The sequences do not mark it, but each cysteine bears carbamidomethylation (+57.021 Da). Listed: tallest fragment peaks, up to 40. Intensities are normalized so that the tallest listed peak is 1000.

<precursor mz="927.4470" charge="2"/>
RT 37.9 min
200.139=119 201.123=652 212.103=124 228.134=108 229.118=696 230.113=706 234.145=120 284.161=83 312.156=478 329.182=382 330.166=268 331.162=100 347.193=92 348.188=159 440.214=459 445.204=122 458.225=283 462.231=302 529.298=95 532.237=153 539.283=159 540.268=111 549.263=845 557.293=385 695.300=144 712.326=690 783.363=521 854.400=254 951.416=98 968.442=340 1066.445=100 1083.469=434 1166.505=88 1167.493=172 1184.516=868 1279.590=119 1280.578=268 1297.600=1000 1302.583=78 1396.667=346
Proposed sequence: DLTQVLTDNAAYSNNSK
Est. probability: 99%
Calculated monoisotopic mass: 1852.8803 Da
Precursor mass error: -0.5 ppm
Cleavages seen: 14 of 16
Organism: Flavobacterium johnsoniae
Neutral mass: 1852.879 Da
Order taken from the database: D1-L2, S16-K17
Fragment assignments: 200.139 -> int QV-CO; 201.123 -> a2; 212.103 -> int TQ-H2O; 228.134 -> int QV; 229.118 -> b2; 230.113 -> int TQ; 234.145 -> y2; 312.156 -> b3-H2O; 329.182 -> int TQV; 330.166 -> b3; 331.162 -> y3-NH3; 348.188 -> y3; 440.214 -> b4-H2O; 445.204 -> y4-NH3; 458.225 -> b4; 462.231 -> y4; 529.298 -> a5; 532.237 -> y5-NH3; 539.283 -> b5-H2O; 540.268 -> b5-NH3; 549.263 -> y5; 557.293 -> b5; 695.300 -> y6-NH3; 712.326 -> y6; 783.363 -> y7; 854.400 -> y8; 951.416 -> y9-NH3; 968.442 -> y9; 1066.445 -> y10-NH3; 1083.469 -> y10; 1166.505 -> y11-H2O; 1167.493 -> y11-NH3; 1184.516 -> y11; 1279.590 -> y12-H2O; 1280.578 -> y12-NH3; 1297.600 -> y12; 1396.667 -> y13

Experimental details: Sample origin: Flavobacterium johnsoniae UW101. Sample details: strain: UW101; extract: SDS-PAGE gel bands, trypsin digest. Digestion: trypsin. The instrument was Orbitrap Fusion Lumos.